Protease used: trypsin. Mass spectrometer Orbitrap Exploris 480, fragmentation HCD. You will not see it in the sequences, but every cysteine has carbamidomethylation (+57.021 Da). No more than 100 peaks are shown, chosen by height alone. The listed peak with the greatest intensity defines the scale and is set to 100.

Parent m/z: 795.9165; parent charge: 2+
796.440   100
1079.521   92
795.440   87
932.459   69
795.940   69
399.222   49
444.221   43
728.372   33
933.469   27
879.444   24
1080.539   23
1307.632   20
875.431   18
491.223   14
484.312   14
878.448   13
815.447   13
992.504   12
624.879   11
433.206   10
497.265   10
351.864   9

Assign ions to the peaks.
444.221 = y(4), 728.372 = y(7) +GQV, 875.431 = y(8) +F, 932.459 = y(9) +G, 1079.521 = y(10) +F, 1307.632 = y(12) +DI, 399.222 = b(4), 433.206 = int. DIFG, 933.469 = y(9) 13C

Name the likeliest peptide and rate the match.
GIIDIFGFGQVPDGR
Estimated confidence: 0.99
Also possible: nothing close